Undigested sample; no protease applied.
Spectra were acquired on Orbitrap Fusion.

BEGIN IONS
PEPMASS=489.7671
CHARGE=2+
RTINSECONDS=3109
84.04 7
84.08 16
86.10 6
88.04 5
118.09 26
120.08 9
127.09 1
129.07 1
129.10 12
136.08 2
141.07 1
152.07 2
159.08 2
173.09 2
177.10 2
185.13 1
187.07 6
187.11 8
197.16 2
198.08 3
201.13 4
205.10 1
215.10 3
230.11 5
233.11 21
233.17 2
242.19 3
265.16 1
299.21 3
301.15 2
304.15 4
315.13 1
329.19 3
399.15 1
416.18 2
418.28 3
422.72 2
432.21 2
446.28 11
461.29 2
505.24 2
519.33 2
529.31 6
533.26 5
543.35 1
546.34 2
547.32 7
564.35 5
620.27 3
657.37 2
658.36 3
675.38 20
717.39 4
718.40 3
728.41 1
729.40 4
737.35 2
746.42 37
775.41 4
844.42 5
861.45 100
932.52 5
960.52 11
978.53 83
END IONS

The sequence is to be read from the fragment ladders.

Precursor neutral mass is 977.520 Da (m/z 489.7671, charge state 2+).

y ions read from the C-terminal end; the starting point is water plus a proton (19.018):
y1 118.09: +99.07 = V
y2 233.11: +115.02 = D
y3 304.15: +71.04 = A
y4 432.21: +128.06 = Q
y5 533.26: +101.05 = T
y7 737.35: +204.09 = a gap that could be F + G
Step from the final y ion to the whole peptide (MH+): 241.18 = a gap that could be K + L/I

b series (read from the N-terminus; start 1.007, a proton):
b2 242.19: +241.18 = a gap that could be K + L/I
b3 299.21: +57.02 = G
b4 446.28: +147.07 = F
b5 547.32: +101.04 = T
b6 675.38: +128.06 = Q
b7 746.42: +71.04 = A
b8 861.45: +115.03 = D
Delta mass, final b ion to full peptide (MH+ minus water): 99.07 = V

That gives [241.18]GFTQADV; these steps do not settle the rest.

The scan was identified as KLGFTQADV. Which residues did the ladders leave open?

241.18 = KL (calculated 241.179)
Total: 977.518 Da calculated, 977.520 Da from the precursor.

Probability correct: 0.99
Peak assignments:
mz,ion
84.04,Imm-Q-NH3
84.08,Imm-K-NH3
86.10,Imm-L/I
88.04,Imm-D
118.09,y(1)
120.08,Imm-F
159.08,internal-AD-CO
177.10,internal-GF-CO
187.07,internal-AD
205.10,internal-GF
215.10,y(2)-H2O
230.11,internal-TQ
233.11,y(2)
242.19,b(2)
265.16,b(5)-H2O^2
299.21,b(3)
301.15,internal-TQA
304.15,y(3)
315.13,internal-QAD
329.19,b(6)-H2O^2
416.18,internal-TQAD
418.28,a(4)
422.72,b(8)-NH3^2
432.21,y(4)
446.28,b(4)
519.33,a(5)
529.31,b(5)-H2O
533.26,y(5)
547.32,b(5)
657.37,b(6)-H2O
658.36,b(6)-NH3
675.38,b(6)
728.41,b(7)-H2O
729.40,b(7)-NH3
737.35,y(7)
746.42,b(7)
844.42,b(8)-NH3
861.45,b(8)
978.53,p